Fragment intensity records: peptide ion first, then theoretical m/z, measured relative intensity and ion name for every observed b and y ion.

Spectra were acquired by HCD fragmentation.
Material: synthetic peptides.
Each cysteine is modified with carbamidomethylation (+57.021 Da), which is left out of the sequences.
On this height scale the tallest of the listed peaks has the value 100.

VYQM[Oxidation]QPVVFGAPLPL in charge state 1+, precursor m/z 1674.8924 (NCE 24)
229.155: 2% y2
391.198: 1% b3
439.292: 4% y4
510.329: 1% y5
538.233: 2% b4
567.350: 1% y6
666.292: 17% b5
714.419: 8% y7
763.344: 4% b6
813.487: 6% y8
862.413: 20% b7
961.481: 51% b8
1009.608: 29% y10
1108.550: 51% b9
1165.571: 15% b10
1236.608: 100% b11
1284.702: 3% y12
1333.661: 2% b12
1412.761: 3% y13
1446.745: 34% b13
1543.798: 1% b14

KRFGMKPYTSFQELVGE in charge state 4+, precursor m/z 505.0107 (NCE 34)
148.060: 70% y1
205.082: 100% y2
285.203: 2% b2
304.150: 8% y3
374.718: 1% b6++
399.546: 1% b10+++
417.234: 1% y4
432.272: 1% b3
448.569: 3% b11+++
489.293: 1% b4
491.255: 11% b12+++
504.776: 5% b8++
534.270: 4% b13+++
555.300: 4% b9++
598.816: 8% b10++
620.334: 3% b5
630.314: 1% y16+++
672.350: 25% b11++
736.379: 26% b12++
748.429: 6% b6
793.382: 3% y14++
800.901: 56% b13++
857.443: 16% b14++
1008.545: 1% b8
1109.592: 1% b9

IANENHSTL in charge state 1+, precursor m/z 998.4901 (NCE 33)
299.171: 11% b3
428.214: 16% b4
457.241: 71% y4
542.257: 20% b5
571.283: 26% y5
679.316: 100% b6
700.326: 12% y6
766.348: 77% b7
814.369: 27% y7
867.396: 38% b8
885.406: 20% y8

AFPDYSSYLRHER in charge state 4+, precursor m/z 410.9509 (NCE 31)
175.119: 27% y1
219.113: 13% b2
291.828: 1% y6+++
299.164: 4% y4++
304.162: 4% y2
355.706: 18% y5++
437.238: 22% y6++
441.220: 8% y3
474.897: 22% y11+++
480.754: 41% y7++
524.270: 45% y8++
605.802: 76% y9++
663.315: 100% y10++
711.842: 1% y11++

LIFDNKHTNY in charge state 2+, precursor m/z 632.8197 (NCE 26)
182.081: 11% y1
227.175: 40% b2
296.124: 11% y2
374.244: 4% b3
388.688: 3% y6++
397.172: 3% y3
446.201: 2% y7++
485.261: 3% b8++
489.271: 3% b4
519.736: 78% y8++
534.231: 10% y4
542.283: 27% b9++
576.278: 27% y9++
662.326: 5% y5
776.369: 12% y6
891.396: 23% y7
969.515: 9% b8
1038.464: 100% y8
1151.548: 4% y9

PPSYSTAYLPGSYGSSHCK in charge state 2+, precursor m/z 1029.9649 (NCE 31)
195.113: 2% b2
282.145: 14% b3
307.143: 18% y2
444.202: 16% y3
445.208: 15% b4
532.240: 12% b5
618.266: 4% y5
633.288: 8% b6
675.288: 11% y6
704.325: 15% b7
838.351: 10% y7
867.388: 20% b8
876.897: 3% b17++
925.383: 3% y8
956.912: 8% b18++
980.472: 50% b9
981.439: 24% y18++
982.405: 8% y9
1079.458: 100% y10
1192.542: 18% y11
1426.642: 8% y13
1528.695: 4% b15

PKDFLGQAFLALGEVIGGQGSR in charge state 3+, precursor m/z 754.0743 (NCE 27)
175.119: 4% y1
226.155: 5% b2
262.151: 2% y2
319.172: 6% y3
337.683: 7% y7++
341.182: 1% b3
387.217: 2% y8++
429.229: 2% b8++
447.231: 4% y4
451.738: 1% y9++
480.249: 2% y10++
488.250: 2% b4
502.764: 3% b9++
504.252: 24% y5
536.791: 5% y11++
559.306: 8% b10++
561.274: 100% y6
572.309: 4% y12++
594.824: 11% b11++
601.334: 7% b5
628.852: 3% y13++
651.366: 4% b12++
658.356: 5% b6
674.358: 82% y7
679.877: 3% b13++
702.386: 2% y14++
737.904: 2% y15++
744.398: 30% b14++
773.426: 28% y8
786.414: 8% b7
793.932: 13% b15++
850.475: 2% b16++
857.452: 8% b8
878.985: 1% b17++
902.469: 16% y9
959.490: 66% y10
971.525: 1% b19++
1004.520: 9% b9
1072.575: 17% y11
1117.604: 9% b10
1143.612: 12% y12
1188.641: 18% b11
1256.696: 3% y13
1301.725: 5% b12
1358.747: 3% b13
1403.764: 1% y14
1487.789: 5% b14
1586.858: 3% b15

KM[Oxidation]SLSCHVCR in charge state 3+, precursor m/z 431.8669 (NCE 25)
175.119: 34% y1
286.142: 32% y4++
335.150: 25% y2
366.157: 12% y5++
409.673: 16% y6++
430.691: 14% b7++
434.218: 64% y3
476.254: 10% b4
480.225: 16% b8++
509.731: 59% y8++
571.277: 32% y4
583.249: 100% y9++
731.308: 13% y5
818.340: 14% y6

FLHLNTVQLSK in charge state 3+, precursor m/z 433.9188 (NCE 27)
147.113: 19% y1
174.118: 1% y3++
234.145: 50% y2
238.147: 4% y4++
261.160: 3% b2
287.682: 4% y5++
313.176: 6% b5++
347.229: 32% y3
363.700: 15% b6++
398.219: 27% b3
413.235: 3% b7++
475.287: 100% y4
511.303: 19% b4
520.298: 14% y9++
574.356: 20% y5
576.840: 9% y10++
625.346: 27% b5
675.404: 8% y6
726.393: 80% b6
789.446: 5% y7
825.462: 5% b7
902.531: 7% y8
953.520: 2% b8

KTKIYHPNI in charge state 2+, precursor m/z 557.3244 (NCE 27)
246.145: 10% y2
343.198: 100% y3
442.753: 10% y7++
491.777: 33% b8++
756.404: 15% y6
771.451: 85% b6
884.499: 41% y7
985.547: 62% y8

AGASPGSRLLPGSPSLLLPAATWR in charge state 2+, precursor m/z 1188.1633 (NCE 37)
129.066: 3% b2
175.119: 47% y1
287.135: 8% b4
361.198: 9% y2
528.241: 6% b7
576.312: 5% b13++
604.320: 6% y5
684.342: 44% b8
701.373: 35% y6
724.896: 9% b16++
797.426: 14% b9
814.457: 12% y7
910.510: 30% b10
1045.099: 19% y20++
1151.617: 14% b13
1152.645: 7% y23++
1224.710: 23% y11
1335.702: 9% b15
1368.763: 7% y13
1448.786: 14% b16
1465.816: 100% y14
1561.870: 8% b17
1578.900: 15% y15
1674.954: 23% b18
1691.984: 16% y16